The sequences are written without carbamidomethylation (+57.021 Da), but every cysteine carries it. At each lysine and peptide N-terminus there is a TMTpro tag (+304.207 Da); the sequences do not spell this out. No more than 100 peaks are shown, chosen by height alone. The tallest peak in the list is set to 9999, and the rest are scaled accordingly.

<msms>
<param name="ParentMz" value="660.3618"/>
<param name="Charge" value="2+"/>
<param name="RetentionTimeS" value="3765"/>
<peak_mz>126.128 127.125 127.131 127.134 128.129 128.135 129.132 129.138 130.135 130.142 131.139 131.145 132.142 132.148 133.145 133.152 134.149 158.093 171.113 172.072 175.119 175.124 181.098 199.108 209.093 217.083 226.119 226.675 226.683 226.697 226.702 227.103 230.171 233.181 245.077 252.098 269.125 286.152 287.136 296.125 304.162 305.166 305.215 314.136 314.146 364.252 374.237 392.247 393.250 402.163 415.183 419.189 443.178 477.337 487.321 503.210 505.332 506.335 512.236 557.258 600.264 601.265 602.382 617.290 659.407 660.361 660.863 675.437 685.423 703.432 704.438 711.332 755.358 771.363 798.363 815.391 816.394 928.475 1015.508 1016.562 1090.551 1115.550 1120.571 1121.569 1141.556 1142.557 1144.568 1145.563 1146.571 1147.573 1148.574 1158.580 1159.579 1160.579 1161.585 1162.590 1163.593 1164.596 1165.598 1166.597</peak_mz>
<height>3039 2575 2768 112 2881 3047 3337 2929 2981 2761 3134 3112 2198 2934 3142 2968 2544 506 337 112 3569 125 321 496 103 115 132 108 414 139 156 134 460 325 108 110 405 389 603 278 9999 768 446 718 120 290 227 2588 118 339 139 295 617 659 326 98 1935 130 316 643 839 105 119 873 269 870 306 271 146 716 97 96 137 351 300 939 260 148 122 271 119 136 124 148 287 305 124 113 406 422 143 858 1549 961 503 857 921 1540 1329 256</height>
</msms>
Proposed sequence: SLPTPTDER
How sure: very strong
PTMs: only the fixed ones | Elemental formula: C50[13C]7H95N13[15N]2O20 | Precursor mass error: +2.8 ppm | Measured neutral mass: 1318.709 Da | Residues whose order the peaks leave open: P5-T6
Fragment ions: 175.119 y1 +R, 304.162 y2 +E, 419.189 y3 +D, 617.290 y5 +PT, 815.391 y7 +PT, 928.475 y8 +L, 392.247 b1 +S, 505.332 b2 +L, 602.382 b3 +P, 703.432 b4 +T, 1016.562 b7 +PTD, 158.093 y1-NH3, 286.152 y2-H2O, 287.136 y2-NH3, 402.163 y3-NH3, 503.210 y4-NH3, 600.264 y5-NH3, 798.363 y7-NH3, 487.321 b2-H2O, 685.423 b4-H2O, 364.252 a1, 477.337 a2, 675.437 a4, 660.361 precursor 2+, 171.113 int. PT-CO, 181.098 int. PT-H2O, 199.108 int. PT, 217.083 int. TD, 245.077 int. DE, 296.125 int. PTD-H2O, 314.136 int. PTD, 415.183 int. TPTD, 443.178 int. PTDE, 512.236 int. PTPTD, 305.215 intact tag, 126.128 tag reporter, 127.125 tag reporter, 127.131 tag reporter, 127.134 tag reporter, 128.129 tag reporter, 128.135 tag reporter, 129.132 tag reporter, 129.138 tag reporter, 130.135 tag reporter, 130.142 tag reporter, 131.139 tag reporter, 131.145 tag reporter, 132.142 tag reporter, 132.148 tag reporter, 133.145 tag reporter, 133.152 tag reporter, 134.149 tag reporter, 305.166 y2 13C, 393.250 b1 13C, 506.335 b2 13C, 601.265 y5-NH3 13C, 660.863 precursor 2+ 13C, 704.438 b4 13C, 816.394 y7 13C

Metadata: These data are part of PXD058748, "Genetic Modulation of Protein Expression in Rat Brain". Taxonomy: Rattus norvegicus. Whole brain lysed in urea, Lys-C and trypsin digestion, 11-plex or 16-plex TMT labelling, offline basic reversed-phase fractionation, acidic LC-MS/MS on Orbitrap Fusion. The sample: material: whole brain. The peptides come from proteins digested with trypsin. The spectra come from Orbitrap Fusion, and fragmentation was by HCD.